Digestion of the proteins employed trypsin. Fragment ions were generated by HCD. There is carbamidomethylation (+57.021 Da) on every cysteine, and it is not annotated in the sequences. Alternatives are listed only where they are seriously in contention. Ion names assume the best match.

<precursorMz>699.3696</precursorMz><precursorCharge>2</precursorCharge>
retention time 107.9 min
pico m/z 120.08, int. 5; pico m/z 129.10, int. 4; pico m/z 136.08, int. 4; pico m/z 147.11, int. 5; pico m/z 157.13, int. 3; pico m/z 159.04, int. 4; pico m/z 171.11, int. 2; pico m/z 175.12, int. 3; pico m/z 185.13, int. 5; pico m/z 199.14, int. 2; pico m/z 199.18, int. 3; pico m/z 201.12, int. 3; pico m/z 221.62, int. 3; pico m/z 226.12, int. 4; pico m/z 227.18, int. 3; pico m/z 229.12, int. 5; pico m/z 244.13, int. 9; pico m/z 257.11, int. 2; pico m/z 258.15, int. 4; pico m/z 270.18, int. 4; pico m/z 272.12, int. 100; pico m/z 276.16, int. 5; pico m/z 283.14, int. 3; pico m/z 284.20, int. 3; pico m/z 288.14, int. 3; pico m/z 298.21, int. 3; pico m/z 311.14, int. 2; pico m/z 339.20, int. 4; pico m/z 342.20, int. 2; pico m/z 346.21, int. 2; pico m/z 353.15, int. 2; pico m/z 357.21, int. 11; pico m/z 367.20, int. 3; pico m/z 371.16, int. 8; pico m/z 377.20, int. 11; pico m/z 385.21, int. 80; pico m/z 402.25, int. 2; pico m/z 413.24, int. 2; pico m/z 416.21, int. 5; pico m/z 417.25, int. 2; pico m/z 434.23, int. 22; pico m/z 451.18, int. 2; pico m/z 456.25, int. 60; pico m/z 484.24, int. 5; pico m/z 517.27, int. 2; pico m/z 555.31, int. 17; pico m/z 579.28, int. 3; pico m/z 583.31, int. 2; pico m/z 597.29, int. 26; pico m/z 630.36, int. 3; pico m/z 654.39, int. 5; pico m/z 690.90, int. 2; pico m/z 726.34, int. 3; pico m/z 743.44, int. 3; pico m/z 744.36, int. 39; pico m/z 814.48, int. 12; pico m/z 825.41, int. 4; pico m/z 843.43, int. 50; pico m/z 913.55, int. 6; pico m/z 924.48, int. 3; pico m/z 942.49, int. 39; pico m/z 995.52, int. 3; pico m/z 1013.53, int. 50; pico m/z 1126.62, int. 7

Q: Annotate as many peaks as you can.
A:
  120.08 imm(F)
  129.10 y1-H2O
  136.08 imm(Y)
  147.11 y1
  157.13 int(LA-CO)
  159.04 b1
  171.11 int(AV)
  185.13 int(LA)
  199.14 int(VV)
  199.18 int(LL-CO)
  227.18 int(LL)
  244.13 a2
  258.15 y2-H2O
  270.18 int(AVV)
  272.12 b2
  276.16 y2
  283.14 int(FY-CO)
  284.20 int(LAV)
  298.21 int(LLA)
  311.14 int(FY)
  346.21 int(VVF)
  357.21 a3
  367.20 b3-H2O
  377.20 y3
  385.21 b3
  416.21 y4-H2O
  417.25 int(AVVF)
  434.23 y4
  451.18 int(YGTE)
  456.25 b4
  555.31 b5
  579.28 y5-H2O
  597.29 y5
  654.39 b6
  726.34 y6-H2O
  744.36 y6
  825.41 y7-H2O
  843.43 y7
  924.48 y8-H2O
  942.49 y8
  995.52 y9-H2O
  1013.53 y9
  1126.62 y10

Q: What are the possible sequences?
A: [Carbamyl]-DLLAVVFYGTEK
Certainty: firm

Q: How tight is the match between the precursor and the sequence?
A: theoretical_mz=699.3692; error=+0.6 ppm.

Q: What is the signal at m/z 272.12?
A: m/z 272.12 represents b2, namely the first 2 residues (DL), charge 1+.

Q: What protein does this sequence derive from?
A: X-ray repair cross-complementing protein 6 (XRCC6, P12956), residues 81 to 92.